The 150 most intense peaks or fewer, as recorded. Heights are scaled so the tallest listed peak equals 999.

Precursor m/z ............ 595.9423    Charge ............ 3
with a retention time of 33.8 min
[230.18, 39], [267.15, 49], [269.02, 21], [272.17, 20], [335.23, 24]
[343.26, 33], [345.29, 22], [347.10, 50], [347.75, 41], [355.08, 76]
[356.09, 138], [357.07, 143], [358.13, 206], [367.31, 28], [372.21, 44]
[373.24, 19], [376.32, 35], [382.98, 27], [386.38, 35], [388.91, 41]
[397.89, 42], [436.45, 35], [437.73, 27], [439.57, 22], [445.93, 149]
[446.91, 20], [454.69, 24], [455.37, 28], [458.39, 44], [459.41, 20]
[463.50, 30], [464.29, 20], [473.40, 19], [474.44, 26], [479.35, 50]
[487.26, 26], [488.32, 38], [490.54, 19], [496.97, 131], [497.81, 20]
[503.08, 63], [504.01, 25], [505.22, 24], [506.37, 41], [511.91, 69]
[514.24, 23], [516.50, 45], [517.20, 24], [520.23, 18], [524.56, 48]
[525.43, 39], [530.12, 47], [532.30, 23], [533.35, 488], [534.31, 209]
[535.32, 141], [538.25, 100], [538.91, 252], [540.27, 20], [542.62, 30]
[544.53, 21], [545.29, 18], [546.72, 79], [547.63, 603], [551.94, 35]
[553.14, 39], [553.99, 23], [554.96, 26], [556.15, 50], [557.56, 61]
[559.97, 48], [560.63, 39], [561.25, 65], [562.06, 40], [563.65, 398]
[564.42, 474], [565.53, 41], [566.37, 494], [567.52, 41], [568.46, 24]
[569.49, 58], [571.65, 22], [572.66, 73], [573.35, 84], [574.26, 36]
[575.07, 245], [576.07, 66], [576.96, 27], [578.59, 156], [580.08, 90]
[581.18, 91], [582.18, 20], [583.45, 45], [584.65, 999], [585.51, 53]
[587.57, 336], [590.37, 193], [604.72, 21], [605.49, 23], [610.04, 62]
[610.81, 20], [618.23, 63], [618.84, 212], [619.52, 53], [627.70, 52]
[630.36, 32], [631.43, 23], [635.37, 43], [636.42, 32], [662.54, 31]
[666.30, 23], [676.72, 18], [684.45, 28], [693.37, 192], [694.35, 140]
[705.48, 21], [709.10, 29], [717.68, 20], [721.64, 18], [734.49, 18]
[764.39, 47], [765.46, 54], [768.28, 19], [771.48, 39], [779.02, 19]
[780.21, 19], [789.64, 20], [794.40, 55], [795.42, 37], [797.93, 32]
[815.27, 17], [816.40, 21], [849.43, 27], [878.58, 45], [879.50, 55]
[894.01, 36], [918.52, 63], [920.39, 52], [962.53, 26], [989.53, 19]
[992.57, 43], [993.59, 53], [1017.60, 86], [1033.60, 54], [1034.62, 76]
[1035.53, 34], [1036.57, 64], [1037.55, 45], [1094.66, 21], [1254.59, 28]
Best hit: [+229.1629]-YLEENNTC[+57.0215]PTC[+57.0215]R
Confidence in the match: 90%
Molecular formula: C70[13C]4H117N20[15N]O26S2
Theoretical neutral mass: 1784.8025 Da
Precursor mass error: +1.5 ppm
Intensity explained: 21%
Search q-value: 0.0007
Precursor neutral mass: 1784.805 Da
Peak labels:
m/z 547.63: b7(2+)
m/z 533.35: y4
m/z 534.31: y4 13C
m/z 590.37: precursor-H2O(3+)
m/z 693.37: y5
m/z 445.93: y7-H2O(2+)
m/z 496.97: b6(2+)
m/z 538.25: b7-H2O(2+)
m/z 794.40: y6
m/z 764.39: b4
m/z 878.58: b5
m/z 635.37: b3
m/z 992.57: b6
m/z 506.37: b2
m/z 335.23: y2

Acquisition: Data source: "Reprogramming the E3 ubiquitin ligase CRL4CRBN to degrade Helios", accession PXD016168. Source organism: Homo sapiens. Experimental condition: run type: fraction series; strain: Jurkat; material: cells; health: T-cell acute lymphoblastic leukemia cell line; time: 4 hours; tmt channels: vehicle (DMSO) x3, ALV1 1 µM, ALV2 1 µM; fraction: 20. Proteins were proteolysed with trypsin. Instrument used: Orbitrap Fusion Lumos. Fragmentation used: CID. Fragment masses are of low resolution, good to about 0.5 m/z.